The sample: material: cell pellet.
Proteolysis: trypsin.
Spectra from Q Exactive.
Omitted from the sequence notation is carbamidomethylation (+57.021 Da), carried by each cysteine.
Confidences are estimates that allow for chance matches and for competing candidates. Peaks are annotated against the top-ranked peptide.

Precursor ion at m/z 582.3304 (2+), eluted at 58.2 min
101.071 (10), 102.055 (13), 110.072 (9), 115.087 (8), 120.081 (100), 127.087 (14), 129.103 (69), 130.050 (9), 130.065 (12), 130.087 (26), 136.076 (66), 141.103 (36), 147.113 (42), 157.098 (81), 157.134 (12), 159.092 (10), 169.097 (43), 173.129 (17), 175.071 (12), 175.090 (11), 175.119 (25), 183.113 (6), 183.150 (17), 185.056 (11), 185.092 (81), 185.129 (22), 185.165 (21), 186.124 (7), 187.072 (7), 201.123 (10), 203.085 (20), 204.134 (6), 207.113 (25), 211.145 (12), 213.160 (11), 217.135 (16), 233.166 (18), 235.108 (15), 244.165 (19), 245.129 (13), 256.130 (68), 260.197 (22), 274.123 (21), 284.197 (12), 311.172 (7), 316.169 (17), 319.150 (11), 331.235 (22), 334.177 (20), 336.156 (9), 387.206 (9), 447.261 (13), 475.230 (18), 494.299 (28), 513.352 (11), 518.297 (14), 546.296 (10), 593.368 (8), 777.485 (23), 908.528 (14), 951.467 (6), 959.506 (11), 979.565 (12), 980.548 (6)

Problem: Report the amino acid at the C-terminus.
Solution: Lysine, K.

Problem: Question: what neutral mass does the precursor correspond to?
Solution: It comes to 1162.646 Da, via (m/z − 1.00728) × 2.

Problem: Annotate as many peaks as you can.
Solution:
* 147.113 = y1 +K
* 260.197 = y2 +L
* 331.235 = y3 +A
* 494.299 = y4 +Y
* 593.368 = y5 +V
* 777.485 = y7 +AL
* 908.528 = y8 +M
* 979.565 = y9 +A
* 185.092 = b2 +SP
* 256.130 = b3 +A
* 129.103 = y1-H2O
* 130.087 = y1-NH3
* 157.098 = a2
* 274.123 = internal AMA
* 284.197 = internal ALV
* 316.169 = internal MAL
* 334.177 = internal VYA
* 387.206 = internal AMAL
* 447.261 = internal ALVY
* 136.076 = immonium Y

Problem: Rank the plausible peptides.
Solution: SPAMALVYALK (confidence 99%)

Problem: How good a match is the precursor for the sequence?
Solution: Calculation gives m/z 582.3283, hence an error of +3.6 ppm.